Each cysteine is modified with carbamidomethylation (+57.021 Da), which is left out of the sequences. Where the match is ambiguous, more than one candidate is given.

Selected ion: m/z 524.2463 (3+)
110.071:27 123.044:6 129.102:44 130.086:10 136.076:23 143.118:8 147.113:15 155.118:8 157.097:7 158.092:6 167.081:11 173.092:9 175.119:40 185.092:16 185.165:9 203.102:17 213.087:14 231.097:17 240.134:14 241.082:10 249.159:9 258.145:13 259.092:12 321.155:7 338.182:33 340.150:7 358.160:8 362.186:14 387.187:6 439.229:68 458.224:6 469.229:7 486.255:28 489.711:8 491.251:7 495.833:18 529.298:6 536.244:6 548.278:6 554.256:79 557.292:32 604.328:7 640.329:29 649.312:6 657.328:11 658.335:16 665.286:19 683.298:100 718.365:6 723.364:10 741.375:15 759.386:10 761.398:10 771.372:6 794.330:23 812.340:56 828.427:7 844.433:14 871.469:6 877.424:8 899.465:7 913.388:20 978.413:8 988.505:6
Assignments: 136.076 is Imm-Y; 158.092 is y1-NH3; 173.092 is int. AT; 175.119 is y1; 185.092 is b3-H2O++; 203.102 is int. TT; 213.087 is int. TE-H2O; 231.097 is int. TE; 240.134 is b2-H2O; 241.082 is int. EE-H2O; 258.145 is b2; 259.092 is int. EE; 321.155 is y2-NH3; 338.182 is y2; 340.150 is int. EEV-H2O; 358.160 is int. EEV; 387.187 is b3; 439.229 is y3; 469.229 is b4-NH3; 486.255 is b4; 529.298 is a5; 536.244 is y4-H2O; 554.256 is y4; 557.292 is b5; 640.329 is b6-H2O; 658.335 is b6; 665.286 is y5-H2O; 683.298 is y5; 741.375 is b7-H2O; 759.386 is b7; 794.330 is y6-H2O; 812.340 is y6; 913.388 is y7
Candidates: {"KEEVATTEEDTYR": "almost certain"}
Molecular formula: C65H103N17O28; Calculated monoisotopic mass: 1569.7158 Da; Mass error: +0.8 ppm; Matched intensity: 70%; Backbone bonds with an ion: 11 of 12; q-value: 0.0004; Protein match: Metalloendopeptidase (LOC115580127, A0A671UHR6); Residues: 20-32; Precursor neutral mass: 1569.717 Da; Stretches of unproven order: K1-E2

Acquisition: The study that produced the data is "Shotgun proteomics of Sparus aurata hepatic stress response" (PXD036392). The sample was obtained from Sparus aurata. Conditions of this sample: material: liver; trial: hypoxia; time: 48 h. Proteins were digested with trypsin. Which instrument? Q Exactive.